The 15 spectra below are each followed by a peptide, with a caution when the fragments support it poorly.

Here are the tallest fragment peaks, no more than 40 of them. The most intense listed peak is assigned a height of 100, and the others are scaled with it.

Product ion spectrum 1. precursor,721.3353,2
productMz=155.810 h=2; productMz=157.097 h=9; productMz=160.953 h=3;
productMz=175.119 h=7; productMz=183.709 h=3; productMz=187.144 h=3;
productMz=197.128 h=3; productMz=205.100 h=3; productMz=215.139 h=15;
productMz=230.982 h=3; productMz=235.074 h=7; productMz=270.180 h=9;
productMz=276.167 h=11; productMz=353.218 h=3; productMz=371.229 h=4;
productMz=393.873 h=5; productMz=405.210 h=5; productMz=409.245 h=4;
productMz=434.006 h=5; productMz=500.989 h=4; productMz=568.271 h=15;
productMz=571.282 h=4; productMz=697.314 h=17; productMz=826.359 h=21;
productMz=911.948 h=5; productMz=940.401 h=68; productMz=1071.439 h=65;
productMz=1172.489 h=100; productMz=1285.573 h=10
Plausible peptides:
  GVITMNEEYETR [confident, 99%]
Molecular formula: C60H96N16O23S; Neutral mass: 1440.656 Da
Explained peaks: 1172.489 is y9, 940.401 is y7, 1071.439 is y8, 826.359 is y6, 697.314 is y5, 568.271 is y4, 215.139 is internal IT, 276.167 is y2, 1285.573 is y10, 157.097 is b2, 270.180 is b3, 175.119 is y1, 405.210 is y3, 371.229 is b4, 197.128 is internal IT-H2O, 353.218 is b4-H2O, 187.144 is internal IT-CO

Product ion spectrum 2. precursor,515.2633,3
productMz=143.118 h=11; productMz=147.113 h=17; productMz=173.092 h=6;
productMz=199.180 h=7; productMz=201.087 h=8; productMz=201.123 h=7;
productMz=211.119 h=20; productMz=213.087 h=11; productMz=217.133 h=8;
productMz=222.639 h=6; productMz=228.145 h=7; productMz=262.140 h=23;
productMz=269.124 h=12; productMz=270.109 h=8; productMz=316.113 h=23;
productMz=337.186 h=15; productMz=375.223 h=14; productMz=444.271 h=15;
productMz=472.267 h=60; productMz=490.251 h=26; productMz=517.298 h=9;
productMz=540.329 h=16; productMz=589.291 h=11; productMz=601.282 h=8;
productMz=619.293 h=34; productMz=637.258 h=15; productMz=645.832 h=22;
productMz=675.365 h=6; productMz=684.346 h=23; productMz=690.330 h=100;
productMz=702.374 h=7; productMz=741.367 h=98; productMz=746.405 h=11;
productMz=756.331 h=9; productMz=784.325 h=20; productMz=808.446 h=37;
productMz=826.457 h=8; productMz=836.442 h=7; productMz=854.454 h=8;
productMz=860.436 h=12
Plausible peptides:
  ARPFPDGLAEDIDK [confident, 99%]
Molecular formula: C68H106N18O23; Neutral mass: 1542.768 Da
Explained peaks: 690.330 is y6, 741.367 is b7, 472.267 is b4, 619.293 is y5, 490.251 is y4, 316.113 is internal AED, 684.346 is b6, 262.140 is y2, 211.119 is b2-NH3, 147.113 is y1, 444.271 is a4, 375.223 is y3, 860.436 is y8, 213.087 is internal PD, 854.454 is b8, 270.109 is internal PDG, 201.087 is internal AE, 826.457 is a8, 601.282 is y5-H2O, 228.145 is b2, 836.442 is b8-H2O, 173.092 is internal AE-CO

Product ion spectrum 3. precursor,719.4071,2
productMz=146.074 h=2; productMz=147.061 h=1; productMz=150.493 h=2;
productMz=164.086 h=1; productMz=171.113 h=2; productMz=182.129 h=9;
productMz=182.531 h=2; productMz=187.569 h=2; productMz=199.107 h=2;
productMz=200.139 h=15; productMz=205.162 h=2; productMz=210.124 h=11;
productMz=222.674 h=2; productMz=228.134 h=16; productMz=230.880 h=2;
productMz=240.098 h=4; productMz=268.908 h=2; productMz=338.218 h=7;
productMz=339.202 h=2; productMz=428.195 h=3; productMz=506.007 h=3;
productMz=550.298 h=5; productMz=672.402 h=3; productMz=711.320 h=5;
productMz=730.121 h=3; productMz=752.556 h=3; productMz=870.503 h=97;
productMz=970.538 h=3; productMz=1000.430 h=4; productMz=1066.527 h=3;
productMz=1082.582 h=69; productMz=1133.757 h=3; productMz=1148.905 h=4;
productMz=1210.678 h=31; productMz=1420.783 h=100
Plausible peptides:
  QVKPDPTPLLSSR [fairly confident, 90%]
Molecular formula: C63H108N18O20; Neutral mass: 1436.800 Da
Explained peaks: 870.503 is y8, 1082.582 is y10, 1210.678 is y11, 228.134 is b2, 200.139 is a2, 210.124 is b2-H2O, 338.218 is b3-H2O, 550.298 is b5-H2O, 672.402 is y6, 339.202 is b3-NH3, 199.107 is internal PT, 171.113 is internal PT-CO

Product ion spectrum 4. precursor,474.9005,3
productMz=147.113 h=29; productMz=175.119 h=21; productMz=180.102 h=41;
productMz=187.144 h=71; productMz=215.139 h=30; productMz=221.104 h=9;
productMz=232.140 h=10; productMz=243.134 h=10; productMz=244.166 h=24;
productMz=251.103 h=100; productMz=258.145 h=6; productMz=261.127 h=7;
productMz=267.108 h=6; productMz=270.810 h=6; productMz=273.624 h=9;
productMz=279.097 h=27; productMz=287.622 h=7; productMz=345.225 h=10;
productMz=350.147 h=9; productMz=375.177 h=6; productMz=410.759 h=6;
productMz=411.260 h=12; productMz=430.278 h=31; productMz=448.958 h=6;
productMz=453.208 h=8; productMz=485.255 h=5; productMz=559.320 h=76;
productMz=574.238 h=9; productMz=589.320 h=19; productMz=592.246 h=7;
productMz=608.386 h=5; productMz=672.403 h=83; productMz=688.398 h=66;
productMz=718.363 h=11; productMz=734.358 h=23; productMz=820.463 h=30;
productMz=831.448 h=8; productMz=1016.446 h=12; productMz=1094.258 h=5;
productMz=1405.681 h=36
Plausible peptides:
  EHTSHLEAELEK [fairly confident, 90%]
Molecular formula: C60H95N17O23; Neutral mass: 1421.680 Da
Explained peaks: 147.113 is y1, 589.320 is y5, 1016.446 is b9-H2O, 718.363 is y6, 574.238 is b5-H2O, 350.147 is b3-H2O, 831.448 is y7, 453.208 is b8 2+, 592.246 is b5, 287.622 is b5-H2O 2+, 267.108 is b2, 258.145 is y2-H2O

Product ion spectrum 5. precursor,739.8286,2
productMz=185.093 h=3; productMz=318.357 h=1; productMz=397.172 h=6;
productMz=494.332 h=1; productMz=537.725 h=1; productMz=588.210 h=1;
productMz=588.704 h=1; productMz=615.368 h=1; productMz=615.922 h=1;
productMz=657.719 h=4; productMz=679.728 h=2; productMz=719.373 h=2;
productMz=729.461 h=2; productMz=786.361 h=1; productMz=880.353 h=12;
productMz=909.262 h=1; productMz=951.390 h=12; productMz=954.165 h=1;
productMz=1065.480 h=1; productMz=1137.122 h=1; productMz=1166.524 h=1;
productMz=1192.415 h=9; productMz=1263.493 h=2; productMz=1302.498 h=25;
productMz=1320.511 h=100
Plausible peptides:
  SPETIAGEEDTDSK [tentative, 60%]
  something else [tentative, 40%]
Neutral mass: 1477.643 Da
Explained peaks: 880.353 is y8, 951.390 is y9, 397.172 is b4-H2O, 185.093 is b2

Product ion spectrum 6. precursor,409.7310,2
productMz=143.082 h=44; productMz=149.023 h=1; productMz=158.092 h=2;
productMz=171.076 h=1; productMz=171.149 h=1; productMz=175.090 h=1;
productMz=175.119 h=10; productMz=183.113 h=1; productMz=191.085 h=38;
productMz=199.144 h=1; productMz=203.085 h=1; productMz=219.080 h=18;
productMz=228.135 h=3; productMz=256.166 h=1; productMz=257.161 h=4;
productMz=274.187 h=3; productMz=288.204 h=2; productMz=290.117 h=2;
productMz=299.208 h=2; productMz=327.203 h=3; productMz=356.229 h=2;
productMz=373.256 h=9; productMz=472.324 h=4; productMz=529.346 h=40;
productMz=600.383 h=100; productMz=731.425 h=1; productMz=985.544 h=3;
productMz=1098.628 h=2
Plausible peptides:
  M(+15.99)AAALAVR [confident, 98%]
Molecular formula: C34H63N11O10S; Neutral mass: 817.447 Da
Explained peaks: 600.383 is y6, 143.082 is internal AA, 529.346 is y5, 191.085 is a2, 219.080 is b2, 175.119 is y1, 257.161 is y2-NH3, 327.203 is internal AAAL, 274.187 is y2, 158.092 is y1-NH3, 290.117 is b3, 256.166 is internal AAL

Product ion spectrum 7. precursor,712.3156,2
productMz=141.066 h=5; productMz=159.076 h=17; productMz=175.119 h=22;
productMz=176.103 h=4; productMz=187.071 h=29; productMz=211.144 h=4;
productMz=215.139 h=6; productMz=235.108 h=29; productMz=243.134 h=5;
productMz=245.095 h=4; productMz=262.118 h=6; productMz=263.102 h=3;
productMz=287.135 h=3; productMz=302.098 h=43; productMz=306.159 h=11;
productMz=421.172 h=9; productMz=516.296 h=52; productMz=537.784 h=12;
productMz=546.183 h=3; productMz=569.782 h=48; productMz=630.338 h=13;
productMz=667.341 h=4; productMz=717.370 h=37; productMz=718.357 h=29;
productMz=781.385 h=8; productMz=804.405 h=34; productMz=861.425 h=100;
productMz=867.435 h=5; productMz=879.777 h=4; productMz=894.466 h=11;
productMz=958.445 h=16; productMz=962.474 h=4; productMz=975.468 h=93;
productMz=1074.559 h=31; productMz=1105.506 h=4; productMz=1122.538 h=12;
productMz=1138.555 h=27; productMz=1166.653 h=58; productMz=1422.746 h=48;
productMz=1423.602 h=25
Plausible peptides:
  GEDFNGSSNPLMR [confident, 99%]
Molecular formula: C58H90N18O22S; Neutral mass: 1422.617 Da
Explained peaks: 861.425 is y8, 975.468 is y9, 516.296 is y4, 302.098 is b3, 717.370 is y6, 804.405 is y7, 235.108 is internal DF-CO, 187.071 is b2, 175.119 is y1, 159.076 is a2, 958.445 is y9-NH3, 630.338 is y5, 1122.538 is y10, 306.159 is y2, 262.118 is internal FN, 211.144 is internal PL, 1105.506 is y10-NH3, 263.102 is internal DF, 546.183 is b5-NH3

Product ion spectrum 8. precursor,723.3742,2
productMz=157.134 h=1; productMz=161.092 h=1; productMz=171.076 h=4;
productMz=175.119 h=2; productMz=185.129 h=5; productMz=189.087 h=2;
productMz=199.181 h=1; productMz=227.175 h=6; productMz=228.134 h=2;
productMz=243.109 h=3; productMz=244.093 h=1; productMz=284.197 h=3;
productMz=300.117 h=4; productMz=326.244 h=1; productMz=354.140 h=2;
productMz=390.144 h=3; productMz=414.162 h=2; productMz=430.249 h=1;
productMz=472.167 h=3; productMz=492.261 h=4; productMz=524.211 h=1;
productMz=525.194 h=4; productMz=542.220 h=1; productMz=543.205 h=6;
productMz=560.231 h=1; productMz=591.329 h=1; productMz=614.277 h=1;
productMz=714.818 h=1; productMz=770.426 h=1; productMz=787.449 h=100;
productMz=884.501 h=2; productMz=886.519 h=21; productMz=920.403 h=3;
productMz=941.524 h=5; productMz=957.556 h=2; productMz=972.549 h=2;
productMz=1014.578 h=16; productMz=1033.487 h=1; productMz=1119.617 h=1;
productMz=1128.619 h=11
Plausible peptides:
  TSENGAVPVVSVMR [confident, 99%]
Molecular formula: C60H104N18O21S; Neutral mass: 1444.734 Da
Explained peaks: 787.449 is y7, 886.519 is y8, 1014.578 is y10, 1128.619 is y11, 543.205 is b6-NH3, 492.261 is y4, 300.117 is b3-H2O, 171.076 is b2-H2O, 472.167 is b5-NH3, 243.109 is internal NGA, 189.087 is b2, 957.556 is y9, 175.119 is y1, 228.134 is internal GAV, 414.162 is b4-H2O, 542.220 is b6-H2O, 560.231 is b6, 591.329 is y5, 161.092 is a2, 244.093 is internal EN, 770.426 is y7-NH3

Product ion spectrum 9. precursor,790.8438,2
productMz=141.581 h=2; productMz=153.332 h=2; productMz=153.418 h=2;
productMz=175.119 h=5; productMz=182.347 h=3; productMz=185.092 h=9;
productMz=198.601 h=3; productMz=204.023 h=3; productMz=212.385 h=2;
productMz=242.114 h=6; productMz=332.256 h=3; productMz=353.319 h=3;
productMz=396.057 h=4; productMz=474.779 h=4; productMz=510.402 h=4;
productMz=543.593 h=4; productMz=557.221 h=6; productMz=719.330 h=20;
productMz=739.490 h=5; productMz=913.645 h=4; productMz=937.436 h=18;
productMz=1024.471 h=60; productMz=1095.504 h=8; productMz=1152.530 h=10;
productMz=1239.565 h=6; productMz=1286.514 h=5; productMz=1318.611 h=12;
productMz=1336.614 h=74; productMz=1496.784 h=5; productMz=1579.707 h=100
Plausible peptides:
  EDPSGASFAENTAER [confident, 99%]
Molecular formula: C64H97N19O28; Neutral mass: 1579.673 Da
Explained peaks: 1336.614 is y13, 1024.471 is y9, 719.330 is y6, 937.436 is y8, 1318.611 is y13-H2O, 1152.530 is y11, 185.092 is internal PS, 1095.504 is y10, 557.221 is b6, 242.114 is internal PSG, 1239.565 is y12, 175.119 is y1

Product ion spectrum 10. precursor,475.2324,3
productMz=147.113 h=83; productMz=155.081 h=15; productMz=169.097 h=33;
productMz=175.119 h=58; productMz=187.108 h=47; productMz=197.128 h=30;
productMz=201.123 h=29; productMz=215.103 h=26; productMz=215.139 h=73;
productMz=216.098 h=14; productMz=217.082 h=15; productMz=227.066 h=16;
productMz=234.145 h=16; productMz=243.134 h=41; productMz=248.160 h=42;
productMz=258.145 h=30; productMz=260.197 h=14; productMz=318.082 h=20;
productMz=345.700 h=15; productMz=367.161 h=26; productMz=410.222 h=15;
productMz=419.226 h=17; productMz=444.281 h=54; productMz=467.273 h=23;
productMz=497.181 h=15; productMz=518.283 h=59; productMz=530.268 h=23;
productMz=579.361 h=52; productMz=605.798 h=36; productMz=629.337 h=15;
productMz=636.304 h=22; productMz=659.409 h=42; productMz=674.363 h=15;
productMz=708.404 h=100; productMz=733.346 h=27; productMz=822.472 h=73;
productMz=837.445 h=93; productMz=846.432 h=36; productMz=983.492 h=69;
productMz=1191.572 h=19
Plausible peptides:
  VDPEHLTENGGQK [fairly confident, 90%]
Molecular formula: C59H94N18O23; Neutral mass: 1422.675 Da
Explained peaks: 147.113 is y1, 983.492 is y9, 187.108 is a2, 846.432 is y8, 258.145 is y2-NH3, 733.346 is y7, 215.103 is b2, 1191.572 is y11-H2O

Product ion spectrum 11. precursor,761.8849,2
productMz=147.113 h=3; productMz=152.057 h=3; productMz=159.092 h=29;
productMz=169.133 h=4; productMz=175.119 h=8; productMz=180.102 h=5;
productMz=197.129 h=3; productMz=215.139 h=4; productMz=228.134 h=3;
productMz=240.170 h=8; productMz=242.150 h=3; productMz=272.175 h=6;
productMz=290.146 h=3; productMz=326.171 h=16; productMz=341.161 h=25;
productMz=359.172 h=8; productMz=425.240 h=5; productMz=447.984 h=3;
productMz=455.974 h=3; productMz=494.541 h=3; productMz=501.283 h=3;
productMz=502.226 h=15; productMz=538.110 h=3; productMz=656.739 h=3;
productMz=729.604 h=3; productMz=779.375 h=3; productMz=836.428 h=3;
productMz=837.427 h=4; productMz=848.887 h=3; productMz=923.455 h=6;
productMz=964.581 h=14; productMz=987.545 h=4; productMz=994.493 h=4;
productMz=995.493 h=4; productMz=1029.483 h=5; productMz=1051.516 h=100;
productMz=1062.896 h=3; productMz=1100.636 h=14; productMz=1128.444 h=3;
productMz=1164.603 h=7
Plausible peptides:
  ATWIGASGDQTFLR [fairly confident, 90%]
Molecular formula: C68H103N19O21; Neutral mass: 1521.755 Da
Explained peaks: 1051.516 is y10, 159.092 is imm W, 341.161 is b3-H2O, 359.172 is b3, 175.119 is y1, 1164.603 is y11, 923.455 is y8, 995.493 is y9 M+1, 994.493 is y9, 836.428 is y7, 242.150 is internal IGA

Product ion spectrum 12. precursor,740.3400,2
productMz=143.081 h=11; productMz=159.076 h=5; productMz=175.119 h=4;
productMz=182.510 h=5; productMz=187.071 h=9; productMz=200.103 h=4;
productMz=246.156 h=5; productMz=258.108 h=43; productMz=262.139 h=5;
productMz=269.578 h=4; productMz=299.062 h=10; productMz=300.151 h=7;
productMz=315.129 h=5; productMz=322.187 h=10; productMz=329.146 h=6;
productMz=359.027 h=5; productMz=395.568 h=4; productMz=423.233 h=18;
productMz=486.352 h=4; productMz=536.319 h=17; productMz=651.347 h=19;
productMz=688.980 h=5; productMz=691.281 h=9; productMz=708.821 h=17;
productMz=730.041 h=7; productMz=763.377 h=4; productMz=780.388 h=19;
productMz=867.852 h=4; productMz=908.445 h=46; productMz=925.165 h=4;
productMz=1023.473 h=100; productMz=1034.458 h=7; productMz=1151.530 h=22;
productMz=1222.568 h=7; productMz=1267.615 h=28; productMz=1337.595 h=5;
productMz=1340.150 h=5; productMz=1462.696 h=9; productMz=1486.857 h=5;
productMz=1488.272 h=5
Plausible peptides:
  AADAQDQEDLTFR [confident, 99%]
Molecular formula: C61H94N18O25; Neutral mass: 1478.665 Da
Explained peaks: 1023.473 is y8, 908.445 is y7, 258.108 is b3, 1151.530 is y9, 651.347 is y5, 780.388 is y6, 423.233 is y3, 536.319 is y4, 143.081 is b2, 322.187 is y2, 187.071 is internal AD, 1222.568 is y10, 329.146 is b4, 159.076 is internal AD-CO, 315.129 is internal DAQ, 1337.595 is y11, 175.119 is y1, 200.103 is internal AQ

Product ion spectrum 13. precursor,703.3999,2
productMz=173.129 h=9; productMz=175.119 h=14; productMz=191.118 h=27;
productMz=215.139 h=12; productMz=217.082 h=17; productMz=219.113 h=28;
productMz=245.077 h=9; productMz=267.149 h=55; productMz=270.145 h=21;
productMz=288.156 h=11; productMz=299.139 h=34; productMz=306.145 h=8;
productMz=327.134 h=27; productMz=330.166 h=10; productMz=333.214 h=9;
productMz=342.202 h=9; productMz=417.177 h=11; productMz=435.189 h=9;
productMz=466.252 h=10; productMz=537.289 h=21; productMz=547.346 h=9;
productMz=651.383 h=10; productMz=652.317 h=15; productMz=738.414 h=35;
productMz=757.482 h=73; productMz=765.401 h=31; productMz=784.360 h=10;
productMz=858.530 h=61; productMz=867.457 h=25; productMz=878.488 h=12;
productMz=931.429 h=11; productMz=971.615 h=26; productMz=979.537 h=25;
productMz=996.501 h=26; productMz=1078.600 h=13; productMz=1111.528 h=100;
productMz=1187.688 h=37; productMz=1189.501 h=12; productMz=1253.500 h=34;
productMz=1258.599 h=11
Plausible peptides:
  FASEITPITISVK [confident, 99%]
Molecular formula: C65H108N14O20; Neutral mass: 1404.785 Da
Explained peaks: 757.482 is y7, 858.530 is y8, 1187.688 is y11, 219.113 is b2, 191.118 is a2, 971.615 is y9, 417.177 is b4-H2O, 330.166 is internal SEI, 333.214 is y3, 435.189 is b4, 547.346 is y5, 306.145 is b3

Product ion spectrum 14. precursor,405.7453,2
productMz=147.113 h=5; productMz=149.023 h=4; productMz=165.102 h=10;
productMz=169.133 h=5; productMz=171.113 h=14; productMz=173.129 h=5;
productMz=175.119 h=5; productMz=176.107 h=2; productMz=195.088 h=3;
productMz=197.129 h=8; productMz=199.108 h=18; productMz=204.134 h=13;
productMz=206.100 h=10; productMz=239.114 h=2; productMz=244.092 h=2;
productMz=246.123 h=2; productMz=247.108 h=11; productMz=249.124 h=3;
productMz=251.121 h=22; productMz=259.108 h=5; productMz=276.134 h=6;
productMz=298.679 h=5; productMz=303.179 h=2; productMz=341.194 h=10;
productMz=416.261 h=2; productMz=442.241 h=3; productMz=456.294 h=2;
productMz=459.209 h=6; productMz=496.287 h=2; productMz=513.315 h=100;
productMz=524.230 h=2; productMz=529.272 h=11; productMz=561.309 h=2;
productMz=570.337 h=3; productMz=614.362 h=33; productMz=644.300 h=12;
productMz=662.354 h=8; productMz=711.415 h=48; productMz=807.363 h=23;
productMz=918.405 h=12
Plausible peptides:
  VPTPIQR [confident, 99%]
Molecular formula: C36H63N11O10; Neutral mass: 809.476 Da
Explained peaks: 513.315 is y4, 711.415 is y6, 614.362 is y5, 199.108 is internal PT, 171.113 is internal PT-CO, 197.129 is b2, 175.119 is y1, 298.679 is y5-H2O 2+, 169.133 is a2, 496.287 is y4-NH3, 416.261 is y3, 303.179 is y2

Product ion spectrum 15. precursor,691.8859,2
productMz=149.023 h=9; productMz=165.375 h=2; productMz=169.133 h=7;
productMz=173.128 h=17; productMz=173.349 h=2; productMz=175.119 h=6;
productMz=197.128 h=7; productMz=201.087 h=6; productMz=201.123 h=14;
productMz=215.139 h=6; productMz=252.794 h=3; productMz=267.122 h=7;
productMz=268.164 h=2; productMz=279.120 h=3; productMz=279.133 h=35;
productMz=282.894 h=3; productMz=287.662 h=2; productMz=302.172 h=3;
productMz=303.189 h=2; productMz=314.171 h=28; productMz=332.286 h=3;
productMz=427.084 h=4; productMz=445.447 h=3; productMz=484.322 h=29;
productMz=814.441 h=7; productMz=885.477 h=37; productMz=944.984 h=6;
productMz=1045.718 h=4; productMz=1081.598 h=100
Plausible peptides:
  TLSAAARRSFFR [fairly confident, 90%]
Molecular formula: C61H99N21O16; Neutral mass: 1381.757 Da
Explained peaks: 1081.598 is y9, 197.128 is b2-H2O, 175.119 is y1, 215.139 is b2, 302.172 is b3

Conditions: The analysed material came from Mus musculus. Protease: trypsin. These spectra were measured on Q Exactive HF. Fragment m/z values are singly charged equivalents where a charge could be assigned, and as recorded otherwise.